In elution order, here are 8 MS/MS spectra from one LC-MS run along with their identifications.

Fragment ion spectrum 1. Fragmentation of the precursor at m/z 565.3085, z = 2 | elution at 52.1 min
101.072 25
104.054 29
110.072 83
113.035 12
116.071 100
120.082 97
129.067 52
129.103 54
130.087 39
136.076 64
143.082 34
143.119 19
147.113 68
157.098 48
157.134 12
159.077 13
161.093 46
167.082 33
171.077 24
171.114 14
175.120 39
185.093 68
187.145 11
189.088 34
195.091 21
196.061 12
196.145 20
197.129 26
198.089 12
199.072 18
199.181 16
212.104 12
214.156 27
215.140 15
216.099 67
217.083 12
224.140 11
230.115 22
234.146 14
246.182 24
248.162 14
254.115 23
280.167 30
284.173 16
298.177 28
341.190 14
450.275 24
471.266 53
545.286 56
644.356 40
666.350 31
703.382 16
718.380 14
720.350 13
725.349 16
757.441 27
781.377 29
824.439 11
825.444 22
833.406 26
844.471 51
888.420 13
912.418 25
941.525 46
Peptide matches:
* STPSLVGFGHK	secure, 99%
Fragment matches:
101.072 25 unknown
104.054 29 unknown
110.072 83 imm(H)
113.035 12 unknown
116.071 100 unknown
120.082 97 imm(F)
129.067 52 unknown
129.103 54 y1-H2O
130.087 39 y1-NH3
136.076 64 unknown
143.082 34 unknown
143.119 19 unknown
147.113 68 y1
157.098 48 unknown
157.134 12 unknown
159.077 13 unknown
161.093 46 a2
167.082 33 unknown
171.077 24 b2-H2O
171.114 14 unknown
175.120 39 unknown
185.093 68 unknown
187.145 11 unknown
189.088 34 b2
195.091 21 unknown
196.061 12 unknown
196.145 20 unknown
197.129 26 unknown
198.089 12 unknown
199.072 18 unknown
199.181 16 unknown
212.104 12 unknown
214.156 27 unknown
215.140 15 unknown
216.099 67 unknown
217.083 12 unknown
224.140 11 unknown
230.115 22 unknown
234.146 14 unknown
246.182 24 unknown
248.162 14 unknown
254.115 23 unknown
280.167 30 internal PSL-H2O
284.173 16 y2
298.177 28 internal PSL
341.190 14 unknown
450.275 24 unknown
471.266 53 y9(2+)
545.286 56 y5
644.356 40 y6
666.350 31 unknown
703.382 16 unknown
718.380 14 unknown
720.350 13 unknown
725.349 16 unknown
757.441 27 y7
781.377 29 unknown
824.439 11 unknown
825.444 22 unknown
833.406 26 unknown
844.471 51 y8
888.420 13 unknown
912.418 25 unknown
941.525 46 y9
Apparently also in the isolation window: TNMDTDGFVK [z=2] - b2 216.10, y2 246.18, y4 450.28, y6 666.35, y7 781.38, y8 912.42

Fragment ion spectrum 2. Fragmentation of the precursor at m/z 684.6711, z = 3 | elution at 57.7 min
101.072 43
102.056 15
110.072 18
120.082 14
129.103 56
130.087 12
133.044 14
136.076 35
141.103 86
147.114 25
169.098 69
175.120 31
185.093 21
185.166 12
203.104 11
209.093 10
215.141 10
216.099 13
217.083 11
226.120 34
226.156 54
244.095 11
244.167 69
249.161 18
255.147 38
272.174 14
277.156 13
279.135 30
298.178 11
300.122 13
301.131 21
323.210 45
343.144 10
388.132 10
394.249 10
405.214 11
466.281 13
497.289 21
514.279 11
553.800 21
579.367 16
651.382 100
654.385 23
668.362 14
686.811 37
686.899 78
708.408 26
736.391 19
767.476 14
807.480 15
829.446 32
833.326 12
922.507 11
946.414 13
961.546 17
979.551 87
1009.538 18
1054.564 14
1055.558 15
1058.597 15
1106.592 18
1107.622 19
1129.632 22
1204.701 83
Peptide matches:
* ESNGSKDDLPSDVEIYKR	probable, 90%
Fragment matches:
101.072 43 unknown
102.056 15 a1
110.072 18 unknown
120.082 14 unknown
129.103 56 unknown
130.087 12 unknown
133.044 14 unknown
136.076 35 imm(Y)
141.103 86 unknown
147.114 25 unknown
169.098 69 unknown
175.120 31 y1
185.093 21 unknown
185.166 12 unknown
203.104 11 unknown
209.093 10 unknown
215.141 10 unknown
216.099 13 unknown
217.083 11 b2
226.120 34 unknown
226.156 54 unknown
244.095 11 unknown
244.167 69 unknown
249.161 18 unknown
255.147 38 unknown
272.174 14 unknown
277.156 13 unknown
279.135 30 unknown
298.178 11 unknown
300.122 13 unknown
301.131 21 unknown
323.210 45 unknown
343.144 10 unknown
388.132 10 unknown
394.249 10 unknown
405.214 11 unknown
466.281 13 y3
497.289 21 unknown
514.279 11 unknown
553.800 21 y9(2+)
579.367 16 y4
651.382 100 unknown
654.385 23 unknown
668.362 14 unknown
686.811 37 unknown
686.899 78 unknown
708.408 26 y5
736.391 19 unknown
767.476 14 unknown
807.480 15 y6
829.446 32 unknown
833.326 12 b8
922.507 11 y7
946.414 13 b9
961.546 17 unknown
979.551 87 unknown
1009.538 18 y8
1054.564 14 unknown
1055.558 15 unknown
1058.597 15 unknown
1106.592 18 y9
1107.622 19 unknown
1129.632 22 unknown
1204.701 83 unknown

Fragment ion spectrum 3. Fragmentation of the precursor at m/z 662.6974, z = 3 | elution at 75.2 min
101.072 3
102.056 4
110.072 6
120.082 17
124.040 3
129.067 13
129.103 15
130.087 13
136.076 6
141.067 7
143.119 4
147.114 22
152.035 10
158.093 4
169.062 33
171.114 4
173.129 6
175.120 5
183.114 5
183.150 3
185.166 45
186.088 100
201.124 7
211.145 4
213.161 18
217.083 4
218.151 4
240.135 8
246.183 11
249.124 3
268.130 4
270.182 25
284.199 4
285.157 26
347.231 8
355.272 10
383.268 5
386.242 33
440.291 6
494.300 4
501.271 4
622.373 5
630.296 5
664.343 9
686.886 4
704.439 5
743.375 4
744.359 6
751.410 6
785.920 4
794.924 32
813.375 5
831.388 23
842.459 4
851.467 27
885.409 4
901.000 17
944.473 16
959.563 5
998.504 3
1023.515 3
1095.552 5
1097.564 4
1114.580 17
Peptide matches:
* GQVISEEQRPGTPLFTVK	secure, 99%
Fragment matches:
101.072 3 imm(Q)
102.056 4 imm(E)
110.072 6 unknown
120.082 17 imm(F)
124.040 3 unknown
129.067 13 unknown
129.103 15 y1-H2O
130.087 13 y1-NH3
136.076 6 unknown
141.067 7 unknown
143.119 4 unknown
147.114 22 y1
152.035 10 unknown
158.093 4 a2
169.062 33 b2-NH3
171.114 4 unknown
173.129 6 internal IS-CO
175.120 5 unknown
183.114 5 internal IS-H2O
183.150 3 internal PL-CO
185.166 45 internal VI-CO
186.088 100 b2
201.124 7 internal IS
211.145 4 internal PL
213.161 18 internal VI
217.083 4 internal SE
218.151 4 unknown
240.135 8 unknown
246.183 11 y2
249.124 3 internal FT
268.130 4 b3-NH3
270.182 25 unknown
284.199 4 unknown
285.157 26 b3
347.231 8 y3
355.272 10 unknown
383.268 5 unknown
386.242 33 unknown
440.291 6 unknown
494.300 4 y4
501.271 4 unknown
622.373 5 unknown
630.296 5 unknown
664.343 9 unknown
686.886 4 y12(2+)
704.439 5 y6
743.375 4 unknown
744.359 6 unknown
751.410 6 y13(2+)
785.920 4 y14-H2O(2+)
794.924 32 y14(2+)
813.375 5 unknown
831.388 23 unknown
842.459 4 y15-H2O(2+)
851.467 27 y15(2+)
885.409 4 unknown
901.000 17 y16(2+)
944.473 16 unknown
959.563 5 y9
998.504 3 unknown
1023.515 3 unknown
1095.552 5 unknown
1097.564 4 unknown
1114.580 17 unknown

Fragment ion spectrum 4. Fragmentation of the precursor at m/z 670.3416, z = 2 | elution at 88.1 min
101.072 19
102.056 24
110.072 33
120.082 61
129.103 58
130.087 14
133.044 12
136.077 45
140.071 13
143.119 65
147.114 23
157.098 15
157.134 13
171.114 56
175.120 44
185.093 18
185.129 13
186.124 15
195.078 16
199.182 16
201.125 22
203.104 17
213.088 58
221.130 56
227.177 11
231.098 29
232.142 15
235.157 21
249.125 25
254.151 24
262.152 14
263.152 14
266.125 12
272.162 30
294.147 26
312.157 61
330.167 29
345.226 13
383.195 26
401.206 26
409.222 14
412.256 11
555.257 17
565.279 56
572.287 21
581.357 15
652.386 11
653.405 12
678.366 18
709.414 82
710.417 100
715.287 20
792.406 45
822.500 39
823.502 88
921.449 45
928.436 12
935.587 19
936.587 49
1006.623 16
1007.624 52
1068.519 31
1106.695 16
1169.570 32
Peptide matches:
* AVTFENISTMAR	secure, 99%
Fragment matches:
101.072 19 unknown
102.056 24 imm(E)
110.072 33 unknown
120.082 61 imm(F)
129.103 58 unknown
130.087 14 unknown
133.044 12 unknown
136.077 45 unknown
140.071 13 unknown
143.119 65 a2
147.114 23 unknown
157.098 15 unknown
157.134 13 unknown
171.114 56 b2
175.120 44 y1
185.093 18 unknown
185.129 13 unknown
186.124 15 unknown
195.078 16 unknown
199.182 16 unknown
201.125 22 unknown
203.104 17 unknown
213.088 58 unknown
221.130 56 unknown
227.177 11 unknown
231.098 29 unknown
232.142 15 unknown
235.157 21 unknown
249.125 25 unknown
254.151 24 b3-H2O
262.152 14 unknown
263.152 14 unknown
266.125 12 unknown
272.162 30 b3
294.147 26 unknown
312.157 61 unknown
330.167 29 unknown
345.226 13 unknown
383.195 26 unknown
401.206 26 unknown
409.222 14 unknown
412.256 11 unknown
555.257 17 unknown
565.279 56 y5
572.287 21 unknown
581.357 15 unknown
652.386 11 unknown
653.405 12 unknown
678.366 18 y6
709.414 82 unknown
710.417 100 unknown
715.287 20 unknown
792.406 45 y7
822.500 39 unknown
823.502 88 unknown
921.449 45 y8
928.436 12 unknown
935.587 19 unknown
936.587 49 unknown
1006.623 16 unknown
1007.624 52 unknown
1068.519 31 y9
1106.695 16 unknown
1169.570 32 y10

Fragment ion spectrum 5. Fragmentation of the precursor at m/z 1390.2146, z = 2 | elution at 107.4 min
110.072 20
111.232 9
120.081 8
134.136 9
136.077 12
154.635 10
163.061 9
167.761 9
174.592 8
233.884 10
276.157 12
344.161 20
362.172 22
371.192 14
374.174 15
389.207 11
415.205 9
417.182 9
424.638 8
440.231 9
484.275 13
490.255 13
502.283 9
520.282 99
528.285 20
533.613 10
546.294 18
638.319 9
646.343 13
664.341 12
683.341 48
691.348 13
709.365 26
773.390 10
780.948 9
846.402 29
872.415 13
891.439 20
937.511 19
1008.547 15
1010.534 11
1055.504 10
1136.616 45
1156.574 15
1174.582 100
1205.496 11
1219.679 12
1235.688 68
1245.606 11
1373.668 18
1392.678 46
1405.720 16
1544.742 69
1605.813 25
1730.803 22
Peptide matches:
* ISSTIVAQHAQVPC(+57.02)IPWSGTGVDEVK	probable, 90%
Fragment matches:
110.072 20 imm(H)
111.232 9 unknown
120.081 8 unknown
134.136 9 unknown
136.077 12 unknown
154.635 10 unknown
163.061 9 unknown
167.761 9 unknown
174.592 8 unknown
233.884 10 unknown
276.157 12 unknown
344.161 20 unknown
362.172 22 unknown
371.192 14 b4-H2O
374.174 15 unknown
389.207 11 b4
415.205 9 unknown
417.182 9 unknown
424.638 8 unknown
440.231 9 unknown
484.275 13 b5-H2O
490.255 13 y4
502.283 9 b5
520.282 99 unknown
528.285 20 unknown
533.613 10 unknown
546.294 18 unknown
638.319 9 unknown
646.343 13 y6
664.341 12 unknown
683.341 48 unknown
691.348 13 unknown
709.365 26 unknown
773.390 10 unknown
780.948 9 unknown
846.402 29 unknown
872.415 13 unknown
891.439 20 y9
937.511 19 b9
1008.547 15 b10
1010.534 11 unknown
1055.504 10 unknown
1136.616 45 b11
1156.574 15 y11-H2O
1174.582 100 y11
1205.496 11 unknown
1219.679 12 unknown
1235.688 68 b12
1245.606 11 unknown
1373.668 18 unknown
1392.678 46 unknown
1405.720 16 unknown
1544.742 69 y14
1605.813 25 b15
1730.803 22 unknown

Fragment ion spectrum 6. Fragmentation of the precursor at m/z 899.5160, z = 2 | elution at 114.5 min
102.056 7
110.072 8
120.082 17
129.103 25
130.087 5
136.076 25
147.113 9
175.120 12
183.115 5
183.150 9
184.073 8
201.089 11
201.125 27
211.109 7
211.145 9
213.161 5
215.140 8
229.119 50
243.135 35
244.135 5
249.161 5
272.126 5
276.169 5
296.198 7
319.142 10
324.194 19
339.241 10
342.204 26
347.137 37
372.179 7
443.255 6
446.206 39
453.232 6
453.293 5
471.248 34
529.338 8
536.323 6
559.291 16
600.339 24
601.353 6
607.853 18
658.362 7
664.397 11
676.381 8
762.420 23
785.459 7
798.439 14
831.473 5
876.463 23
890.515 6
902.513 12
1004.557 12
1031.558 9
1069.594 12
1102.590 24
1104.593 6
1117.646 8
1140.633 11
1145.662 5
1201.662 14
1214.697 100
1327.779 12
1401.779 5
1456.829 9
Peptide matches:
* EVIELPLKNPELFTR	secure, 99%
Fragment matches:
102.056 7 a1
110.072 8 unknown
120.082 17 imm(F)
129.103 25 unknown
130.087 5 unknown
136.076 25 unknown
147.113 9 unknown
175.120 12 y1
183.115 5 unknown
183.150 9 internal LP-CO
184.073 8 unknown
201.089 11 unknown
201.125 27 a2
211.109 7 b2-H2O
211.145 9 internal LP
213.161 5 internal VI
215.140 8 internal IE-CO
229.119 50 b2
243.135 35 internal IE
244.135 5 unknown
249.161 5 unknown
272.126 5 unknown
276.169 5 y2
296.198 7 unknown
319.142 10 unknown
324.194 19 b3-H2O
339.241 10 internal PLK
342.204 26 b3
347.137 37 unknown
372.179 7 unknown
443.255 6 a4
446.206 39 unknown
453.232 6 unknown
453.293 5 unknown
471.248 34 b4
529.338 8 unknown
536.323 6 y4
559.291 16 unknown
600.339 24 unknown
601.353 6 unknown
607.853 18 y10(2+)
658.362 7 unknown
664.397 11 y11(2+)
676.381 8 unknown
762.420 23 y6
785.459 7 y13(2+)
798.439 14 unknown
831.473 5 unknown
876.463 23 y7
890.515 6 prec-H2O(2+)
902.513 12 unknown
1004.557 12 y8
1031.558 9 unknown
1069.594 12 unknown
1102.590 24 unknown
1104.593 6 unknown
1117.646 8 y9
1140.633 11 unknown
1145.662 5 unknown
1201.662 14 unknown
1214.697 100 y10
1327.779 12 y11
1401.779 5 unknown
1456.829 9 y12

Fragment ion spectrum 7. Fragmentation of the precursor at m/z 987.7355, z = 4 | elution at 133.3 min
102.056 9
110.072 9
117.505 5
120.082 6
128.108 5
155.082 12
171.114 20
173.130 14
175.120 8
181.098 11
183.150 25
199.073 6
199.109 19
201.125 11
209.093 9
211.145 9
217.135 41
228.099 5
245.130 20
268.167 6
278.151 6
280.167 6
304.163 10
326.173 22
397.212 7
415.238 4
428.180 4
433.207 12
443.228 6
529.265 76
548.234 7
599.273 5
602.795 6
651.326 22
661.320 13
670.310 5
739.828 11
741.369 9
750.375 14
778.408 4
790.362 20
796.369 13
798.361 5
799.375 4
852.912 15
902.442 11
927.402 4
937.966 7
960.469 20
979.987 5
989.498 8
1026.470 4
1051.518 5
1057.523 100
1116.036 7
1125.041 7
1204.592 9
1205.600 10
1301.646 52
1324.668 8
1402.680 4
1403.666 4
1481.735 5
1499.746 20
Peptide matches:
* VTPIDGSEAQEVEADHIIVATGSEPTPFPGIEIDEER	probable, 90%
Fragment matches:
102.056 9 imm(E)
110.072 9 imm(H)
117.505 5 unknown
120.082 6 imm(F)
128.108 5 unknown
155.082 12 internal PG
171.114 20 internal VA
173.130 14 a2
175.120 8 y1
181.098 11 internal TP-H2O
183.150 25 internal PI-CO
199.073 6 unknown
199.109 19 internal TP
201.125 11 b2
209.093 9 unknown
211.145 9 internal PI
217.135 41 internal PF-CO
228.099 5 unknown
245.130 20 internal PF
268.167 6 internal PGI
278.151 6 unknown
280.167 6 b3-H2O
304.163 10 y2
326.173 22 internal PID
397.212 7 internal PGIE
415.238 4 internal FPGI
428.180 4 unknown
433.207 12 y3
443.228 6 internal PTPF
529.265 76 y9(2+)
548.234 7 y4
599.273 5 internal PIDGSE
602.795 6 y10(2+)
651.326 22 y11(2+)
661.320 13 y5
670.310 5 unknown
739.828 11 unknown
741.369 9 y13-H2O(2+)
750.375 14 y13(2+)
778.408 4 unknown
790.362 20 y6
796.369 13 unknown
798.361 5 unknown
799.375 4 unknown
852.912 15 unknown
902.442 11 unknown
927.402 4 unknown
937.966 7 unknown
960.469 20 y8
979.987 5 unknown
989.498 8 unknown
1026.470 4 unknown
1051.518 5 unknown
1057.523 100 y9
1116.036 7 unknown
1125.041 7 unknown
1204.592 9 y10
1205.600 10 y10 isotope
1301.646 52 y11
1324.668 8 unknown
1402.680 4 unknown
1403.666 4 unknown
1481.735 5 y13-H2O
1499.746 20 y13

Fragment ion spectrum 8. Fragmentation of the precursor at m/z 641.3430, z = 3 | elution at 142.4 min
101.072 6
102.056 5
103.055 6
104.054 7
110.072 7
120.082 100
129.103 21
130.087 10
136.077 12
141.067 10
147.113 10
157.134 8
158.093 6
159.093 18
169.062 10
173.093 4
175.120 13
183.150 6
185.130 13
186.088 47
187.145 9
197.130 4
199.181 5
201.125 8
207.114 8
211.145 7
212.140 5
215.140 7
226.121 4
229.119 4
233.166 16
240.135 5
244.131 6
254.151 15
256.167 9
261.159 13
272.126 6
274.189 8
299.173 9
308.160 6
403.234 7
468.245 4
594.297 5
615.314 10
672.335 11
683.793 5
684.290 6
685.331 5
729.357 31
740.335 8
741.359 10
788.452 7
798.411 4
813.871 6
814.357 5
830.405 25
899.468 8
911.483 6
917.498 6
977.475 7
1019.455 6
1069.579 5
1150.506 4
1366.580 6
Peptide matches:
* QKLDLISFFTGGPDEVR	secure, 99%
Fragment matches:
101.072 6 a1
102.056 5 imm(E)
103.055 6 unknown
104.054 7 unknown
110.072 7 unknown
120.082 100 imm(F)
129.103 21 unknown
130.087 10 unknown
136.077 12 unknown
141.067 10 unknown
147.113 10 unknown
157.134 8 unknown
158.093 6 y1-NH3
159.093 18 unknown
169.062 10 unknown
173.093 4 unknown
175.120 13 y1
183.150 6 unknown
185.130 13 unknown
186.088 47 unknown
187.145 9 unknown
197.130 4 unknown
199.181 5 unknown
201.125 8 unknown
207.114 8 unknown
211.145 7 unknown
212.140 5 unknown
215.140 7 unknown
226.121 4 unknown
229.119 4 unknown
233.166 16 unknown
240.135 5 b2-NH3
244.131 6 unknown
254.151 15 unknown
256.167 9 unknown
261.159 13 unknown
272.126 6 unknown
274.189 8 y2
299.173 9 unknown
308.160 6 y5(2+)
403.234 7 y3
468.245 4 b4-NH3
594.297 5 unknown
615.314 10 y5
672.335 11 y6
683.793 5 unknown
684.290 6 unknown
685.331 5 unknown
729.357 31 y7
740.335 8 unknown
741.359 10 unknown
788.452 7 unknown
798.411 4 unknown
813.871 6 unknown
814.357 5 unknown
830.405 25 y8
899.468 8 unknown
911.483 6 unknown
917.498 6 unknown
977.475 7 y9
1019.455 6 unknown
1069.579 5 unknown
1150.506 4 unknown
1366.580 6 unknown

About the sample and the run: The sample originates from Candida albicans. The sample: material: isolated mitochondria; extract: FASP trypsin digest. For digestion, trypsin was used. Measured on LTQ Orbitrap Elite (HCD).